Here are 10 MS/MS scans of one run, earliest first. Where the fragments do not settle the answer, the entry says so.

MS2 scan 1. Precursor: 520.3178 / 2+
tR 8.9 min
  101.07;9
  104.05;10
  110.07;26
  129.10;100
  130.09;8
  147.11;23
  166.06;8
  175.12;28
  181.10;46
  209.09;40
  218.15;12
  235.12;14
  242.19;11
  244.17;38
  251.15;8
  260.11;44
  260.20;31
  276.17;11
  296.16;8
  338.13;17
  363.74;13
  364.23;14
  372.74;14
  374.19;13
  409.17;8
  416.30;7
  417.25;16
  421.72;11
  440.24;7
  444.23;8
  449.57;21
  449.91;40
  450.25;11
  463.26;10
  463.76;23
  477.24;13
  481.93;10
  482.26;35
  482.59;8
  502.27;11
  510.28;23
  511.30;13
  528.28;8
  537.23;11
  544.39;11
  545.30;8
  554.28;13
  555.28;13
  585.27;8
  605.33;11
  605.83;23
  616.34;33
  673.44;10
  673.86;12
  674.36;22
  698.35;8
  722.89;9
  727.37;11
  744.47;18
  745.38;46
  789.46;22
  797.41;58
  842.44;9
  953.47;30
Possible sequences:
1. [-17.0265]-QAIAEKLKR: 90%
Precursor error: +2.4 ppm; Share of listed intensity explained: 10%; Cleavages seen: 4 of 8; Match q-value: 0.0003; Measured neutral mass: 1038.621 Da
Assignments:
101.07,imm. Q
175.12,y1+
296.16,b3+
363.74,y6-H2O++
364.23,y6-NH3++
372.74,y6++
416.30,y3+
544.39,y4+
744.47,y6+

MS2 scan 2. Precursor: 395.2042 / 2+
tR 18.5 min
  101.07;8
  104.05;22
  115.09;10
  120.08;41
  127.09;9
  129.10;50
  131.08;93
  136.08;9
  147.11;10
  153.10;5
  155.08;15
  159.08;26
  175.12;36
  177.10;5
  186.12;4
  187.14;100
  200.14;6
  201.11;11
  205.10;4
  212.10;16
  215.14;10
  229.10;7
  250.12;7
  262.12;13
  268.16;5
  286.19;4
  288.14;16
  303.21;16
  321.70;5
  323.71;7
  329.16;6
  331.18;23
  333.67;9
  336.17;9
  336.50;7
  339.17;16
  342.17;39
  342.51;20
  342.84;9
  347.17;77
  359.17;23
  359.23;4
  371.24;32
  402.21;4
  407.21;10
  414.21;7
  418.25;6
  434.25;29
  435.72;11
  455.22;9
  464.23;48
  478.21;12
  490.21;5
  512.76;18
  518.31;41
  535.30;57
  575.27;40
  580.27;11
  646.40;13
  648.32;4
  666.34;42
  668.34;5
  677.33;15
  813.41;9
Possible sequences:
1. TLPMPCK: 98%
Precursor error: +1.7 ppm; Share of listed intensity explained: 28%; Cleavages seen: 5 of 6; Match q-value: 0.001; Measured neutral mass: 788.394 Da
Assignments:
104.05,imm. M
129.10,y1-H2O+
147.11,y1+
187.14,a2+
215.14,b2+
250.12,y2+
288.14,y5++
329.16,y3-H2O+
347.17,y3+
478.21,y4+
575.27,y5+

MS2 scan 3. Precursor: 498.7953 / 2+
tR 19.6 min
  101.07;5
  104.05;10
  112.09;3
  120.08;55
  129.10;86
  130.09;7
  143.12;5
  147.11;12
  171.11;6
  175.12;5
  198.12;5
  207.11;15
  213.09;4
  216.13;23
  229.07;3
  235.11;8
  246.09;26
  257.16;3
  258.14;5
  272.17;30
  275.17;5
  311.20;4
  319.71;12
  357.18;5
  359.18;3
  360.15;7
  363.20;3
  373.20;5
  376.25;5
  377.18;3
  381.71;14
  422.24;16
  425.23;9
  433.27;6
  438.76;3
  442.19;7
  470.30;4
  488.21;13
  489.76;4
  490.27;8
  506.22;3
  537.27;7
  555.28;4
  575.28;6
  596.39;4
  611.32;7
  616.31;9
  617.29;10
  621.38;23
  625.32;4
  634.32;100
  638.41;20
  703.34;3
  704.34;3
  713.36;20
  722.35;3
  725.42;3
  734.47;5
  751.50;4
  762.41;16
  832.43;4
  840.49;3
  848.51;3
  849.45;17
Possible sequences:
1. MNLPIRPR: 99%
Precursor error: +6.2 ppm; Share of listed intensity explained: 22%; Cleavages seen: 5 of 7; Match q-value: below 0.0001; Measured neutral mass: 995.576 Da
Assignments:
104.05,imm. M
112.09,imm. R-NH3
175.12,y1+
229.07,b2-NH3+
246.09,b2+
272.17,y2+
311.20,y5-NH3++
319.71,y5++
359.18,b3+
376.25,y6++
433.27,y7++
621.38,y5-NH3+
638.41,y5+
725.42,b6+
734.47,y6-NH3+
751.50,y6+
848.51,y7-NH3+

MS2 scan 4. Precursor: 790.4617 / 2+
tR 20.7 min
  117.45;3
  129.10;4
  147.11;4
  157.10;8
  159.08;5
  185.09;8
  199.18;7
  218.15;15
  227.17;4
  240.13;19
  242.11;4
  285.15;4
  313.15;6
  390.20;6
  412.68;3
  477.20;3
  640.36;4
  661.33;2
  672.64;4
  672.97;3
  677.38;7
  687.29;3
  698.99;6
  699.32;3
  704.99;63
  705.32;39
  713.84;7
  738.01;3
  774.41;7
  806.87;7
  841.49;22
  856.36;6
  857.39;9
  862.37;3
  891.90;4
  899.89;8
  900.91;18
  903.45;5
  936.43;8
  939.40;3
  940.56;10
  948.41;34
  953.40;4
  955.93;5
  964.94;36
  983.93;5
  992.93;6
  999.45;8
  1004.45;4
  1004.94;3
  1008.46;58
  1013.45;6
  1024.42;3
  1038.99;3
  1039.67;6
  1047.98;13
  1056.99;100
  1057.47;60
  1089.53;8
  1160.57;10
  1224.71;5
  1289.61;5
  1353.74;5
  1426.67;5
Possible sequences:
1. LIEGQVVPERVNVK: 90%
Precursor error: -0.3 ppm; Share of listed intensity explained: 9%; Cleavages seen: 5 of 13; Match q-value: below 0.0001; Measured neutral mass: 1578.909 Da
Assignments:
129.10,y1-H2O+
147.11,y1+
199.18,a2+
227.17,b2+
640.36,b6+
677.38,y12++
841.49,y7+
940.56,y8+
1224.71,y11+
1353.74,y12+
Another precursor seems to contribute: ASVPSGASTGEHEAWELRDGDAK/3 at m/z 790.70, with b2+ 159.08, y2+ 218.15, y4+ 390.20, y6+ 661.33, y7+ 774.41, y8+ 903.45, y9+ 1089.53, y10+ 1160.57, y11+ 1289.61, y12+ 1426.67

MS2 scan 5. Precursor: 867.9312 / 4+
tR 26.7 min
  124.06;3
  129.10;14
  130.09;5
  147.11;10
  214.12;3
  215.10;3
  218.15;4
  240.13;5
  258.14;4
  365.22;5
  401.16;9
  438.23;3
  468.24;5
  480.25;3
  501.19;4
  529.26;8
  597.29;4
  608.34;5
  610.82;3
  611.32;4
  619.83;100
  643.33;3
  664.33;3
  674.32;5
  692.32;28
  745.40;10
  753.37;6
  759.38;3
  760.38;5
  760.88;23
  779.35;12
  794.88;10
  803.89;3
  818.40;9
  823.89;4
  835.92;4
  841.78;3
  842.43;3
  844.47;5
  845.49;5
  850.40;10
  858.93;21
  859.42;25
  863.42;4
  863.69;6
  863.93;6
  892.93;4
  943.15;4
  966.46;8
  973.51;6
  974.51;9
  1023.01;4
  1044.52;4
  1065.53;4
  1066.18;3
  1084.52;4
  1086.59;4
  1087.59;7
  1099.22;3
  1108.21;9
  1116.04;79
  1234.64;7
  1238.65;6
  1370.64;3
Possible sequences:
1. VNVSQDMGDRRGQANVGFLADPSYTRPVYGAK: 90%
Precursor error: -1.4 ppm; Share of listed intensity explained: 52%; Cleavages seen: 10 of 31; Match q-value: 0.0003; Measured neutral mass: 3467.696 Da
Assignments:
129.10,y1-H2O+
130.09,y1-NH3+
147.11,y1+
214.12,b2+
218.15,y2+
258.14,y3-NH3+
438.23,y4+
610.82,y11-H2O++
611.32,y11-NH3++
619.83,y11++
760.88,y14-NH3++
841.78,y23+++
863.42,precursor-H2O++++
863.69,precursor-NH3++++
892.93,b17++
966.46,b18++
1023.01,b19++
1065.53,b29+++
1084.52,b30+++
1108.21,b31+++
1116.04,b21++
1238.65,y11+

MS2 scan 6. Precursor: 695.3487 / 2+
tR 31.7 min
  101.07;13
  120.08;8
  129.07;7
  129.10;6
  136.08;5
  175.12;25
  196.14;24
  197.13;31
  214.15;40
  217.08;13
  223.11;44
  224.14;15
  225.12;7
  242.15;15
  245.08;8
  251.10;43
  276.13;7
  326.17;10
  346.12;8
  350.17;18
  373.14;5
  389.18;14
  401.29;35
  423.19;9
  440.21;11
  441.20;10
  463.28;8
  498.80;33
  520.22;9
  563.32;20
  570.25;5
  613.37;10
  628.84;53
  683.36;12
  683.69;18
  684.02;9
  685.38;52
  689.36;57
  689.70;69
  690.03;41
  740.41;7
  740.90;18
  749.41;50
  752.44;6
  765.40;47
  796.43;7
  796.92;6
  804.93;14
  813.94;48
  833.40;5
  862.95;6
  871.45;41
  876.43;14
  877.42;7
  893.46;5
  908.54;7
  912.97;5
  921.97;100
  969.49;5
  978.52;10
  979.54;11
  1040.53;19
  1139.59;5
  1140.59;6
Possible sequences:
1. SYVFQPYQMVK: 90%
Precursor error: +2.1 ppm; Share of listed intensity explained: 18%; Cleavages seen: 4 of 10; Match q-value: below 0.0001; Measured neutral mass: 1388.683 Da
Assignments:
101.07,imm. Q
120.08,imm. F
129.10,y1-H2O+
136.08,imm. Y
223.11,a2+
251.10,b2+
350.17,b3+
765.40,y6+
876.43,y7-NH3+
893.46,y7+
1040.53,y8+
1139.59,y9+
1140.59,y9+ isotope

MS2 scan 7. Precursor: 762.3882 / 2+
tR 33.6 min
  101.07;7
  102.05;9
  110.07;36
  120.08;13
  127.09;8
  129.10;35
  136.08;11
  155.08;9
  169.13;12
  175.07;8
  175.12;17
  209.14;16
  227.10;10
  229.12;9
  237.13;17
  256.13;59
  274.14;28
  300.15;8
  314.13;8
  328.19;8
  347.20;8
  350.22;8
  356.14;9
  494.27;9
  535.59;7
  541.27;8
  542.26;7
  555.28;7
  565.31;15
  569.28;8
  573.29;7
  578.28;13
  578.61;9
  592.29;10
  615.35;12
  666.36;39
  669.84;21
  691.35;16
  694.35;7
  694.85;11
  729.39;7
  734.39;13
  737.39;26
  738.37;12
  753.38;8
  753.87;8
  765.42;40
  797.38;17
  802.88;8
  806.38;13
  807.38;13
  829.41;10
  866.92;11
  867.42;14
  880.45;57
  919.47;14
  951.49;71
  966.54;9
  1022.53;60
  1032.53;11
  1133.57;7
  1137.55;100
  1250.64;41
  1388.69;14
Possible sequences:
1. SSVLDAADVTAFTAR: 99%
Precursor error: -0.6 ppm; Share of listed intensity explained: 55%; Cleavages seen: 12 of 14; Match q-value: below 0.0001; Measured neutral mass: 1522.762 Da
Assignments:
120.08,imm. F
175.07,b2+
175.12,y1+
229.12,int(LD)
256.13,b3-H2O+
274.14,b3+
300.15,int(LDA)
328.19,int(VLD)
347.20,y3+
494.27,y4+
555.28,b6-H2O+
565.31,y5+
569.28,y11++
573.29,b6+
666.36,y6+
753.38,precursor-H2O++
753.87,precursor-NH3++
765.42,y7+
880.45,y8+
951.49,y9+
1022.53,y10+
1137.55,y11+
1250.64,y12+
Another precursor seems to contribute: HVIVHEDDHVHLGDQLTEGPVSPEEILDVCGKER/5 at m/z 761.18, with b2+ 237.13, b3+ 350.22, y5+ 592.29, y6+ 691.35, y7+ 806.38, y8+ 919.47

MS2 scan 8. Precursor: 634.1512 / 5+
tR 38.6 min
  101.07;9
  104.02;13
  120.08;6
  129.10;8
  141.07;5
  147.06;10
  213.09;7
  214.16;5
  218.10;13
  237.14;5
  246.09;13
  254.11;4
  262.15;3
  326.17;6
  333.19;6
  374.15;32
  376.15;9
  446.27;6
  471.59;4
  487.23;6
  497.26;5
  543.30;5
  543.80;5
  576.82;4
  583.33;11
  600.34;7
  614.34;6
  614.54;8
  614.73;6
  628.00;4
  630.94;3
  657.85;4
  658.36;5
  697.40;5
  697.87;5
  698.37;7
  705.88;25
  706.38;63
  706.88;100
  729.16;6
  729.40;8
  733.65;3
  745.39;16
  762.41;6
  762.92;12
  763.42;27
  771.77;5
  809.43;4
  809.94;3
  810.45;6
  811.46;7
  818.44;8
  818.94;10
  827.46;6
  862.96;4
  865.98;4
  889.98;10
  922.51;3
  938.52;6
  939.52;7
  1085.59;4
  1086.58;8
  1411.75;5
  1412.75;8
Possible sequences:
1. VHQFDKVELVQILKPEDSFRELEVLR: 60%
Measured neutral mass: 3165.720 Da
Assignments:
101.07,imm. Q
120.08,imm. F
237.14,b2+
497.26,y12+++
614.34,y25^5
614.54,y25^5 isotope
614.73,y25^5 2nd isotope
745.39,y12++
771.77,y19+++
809.43,y13++
865.98,y14++

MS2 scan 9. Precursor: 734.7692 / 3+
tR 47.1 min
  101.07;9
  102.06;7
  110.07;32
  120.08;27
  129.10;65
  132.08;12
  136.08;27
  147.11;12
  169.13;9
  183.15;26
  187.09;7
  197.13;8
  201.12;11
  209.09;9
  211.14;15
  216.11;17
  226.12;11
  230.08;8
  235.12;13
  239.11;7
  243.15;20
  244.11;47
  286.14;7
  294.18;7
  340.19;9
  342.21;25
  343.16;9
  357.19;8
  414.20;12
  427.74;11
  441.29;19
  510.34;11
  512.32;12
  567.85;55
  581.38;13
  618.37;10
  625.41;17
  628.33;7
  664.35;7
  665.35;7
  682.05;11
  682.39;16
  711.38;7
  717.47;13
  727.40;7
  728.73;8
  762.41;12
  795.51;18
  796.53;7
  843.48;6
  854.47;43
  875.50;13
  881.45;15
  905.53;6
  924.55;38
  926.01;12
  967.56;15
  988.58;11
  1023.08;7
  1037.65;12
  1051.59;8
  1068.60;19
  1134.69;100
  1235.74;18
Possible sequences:
1. NKVVAINDLTPIETIAHLLK: 99%
Precursor error: +3.4 ppm; Share of listed intensity explained: 63%; Cleavages seen: 14 of 19; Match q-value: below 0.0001; Measured neutral mass: 2201.286 Da
Assignments:
102.06,imm. E
110.07,imm. H
129.10,y1-H2O+
147.11,y1+
183.15,int(PI-CO)
211.14,int(PI)
226.12,b2-NH3+
230.08,int(ND)
243.15,b2+
340.19,int(PIE)
342.21,b3+
343.16,int(IND)
414.20,int(AIND)
427.74,b8++
441.29,b4+
510.34,y4+
512.32,b5+
567.85,y10++
581.38,y5+
618.37,y11++
625.41,b6+
795.51,y7+
854.47,b8+
924.55,y8+
967.56,b9+
1037.65,y9+
1051.59,b10-NH3+
1068.60,b10+
1134.69,y10+
1235.74,y11+

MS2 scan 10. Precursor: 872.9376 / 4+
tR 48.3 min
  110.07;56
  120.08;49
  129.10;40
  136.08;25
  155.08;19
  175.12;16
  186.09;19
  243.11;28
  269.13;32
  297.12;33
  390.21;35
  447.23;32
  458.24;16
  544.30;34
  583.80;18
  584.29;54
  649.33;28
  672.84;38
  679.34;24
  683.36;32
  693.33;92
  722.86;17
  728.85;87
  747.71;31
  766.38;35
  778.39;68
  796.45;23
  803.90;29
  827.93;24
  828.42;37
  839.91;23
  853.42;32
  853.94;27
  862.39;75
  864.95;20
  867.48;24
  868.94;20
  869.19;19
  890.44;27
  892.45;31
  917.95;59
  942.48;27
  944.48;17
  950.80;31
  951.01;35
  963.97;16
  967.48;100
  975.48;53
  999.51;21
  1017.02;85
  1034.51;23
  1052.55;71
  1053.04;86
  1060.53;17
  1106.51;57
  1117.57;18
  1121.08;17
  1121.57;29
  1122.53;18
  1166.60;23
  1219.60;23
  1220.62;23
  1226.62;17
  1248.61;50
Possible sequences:
1. VLREQAEAYGMHAVVEVFDAADLEIARDSGAR: 90%
Precursor error: +1.7 ppm; Share of listed intensity explained: 50%; Cleavages seen: 13 of 31; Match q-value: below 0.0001; Measured neutral mass: 3487.721 Da
Assignments:
110.07,imm. H
120.08,imm. F
136.08,imm. Y
175.12,y1+
390.21,y4+
544.30,y10++
672.84,y13++
693.33,b12++
728.85,b13++
747.71,y21+++
778.39,b14++
803.90,y15++
827.93,b15++
828.42,y8-NH3+
853.42,y16++
892.45,b16++
917.95,y17++
967.48,y18++
1017.02,y19++
1052.55,y20++
1060.53,b9+
1117.57,b10+
1121.08,y21++
1121.57,y21++ isotope
1220.62,a11+
1248.61,b11+
Another precursor seems to contribute: VLGADALMLGMCLPDAR/2 at m/z 873.44, with y4+ 458.24, y8+ 862.39, y9+ 975.48, y10+ 1106.51, y11+ 1219.60

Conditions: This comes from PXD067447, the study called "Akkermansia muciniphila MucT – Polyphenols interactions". Organism(s): Akkermansia muciniphila ATCC BAA-835. Conditions of this sample: strain: MucT (ATCC BAA-835); material: cells; medium: basal medium; treatment: vehicle control; time: 21 h. Digested with trypsin. The measurements used Orbitrap Exploris 480 as the mass spectrometer and HCD for fragmentation.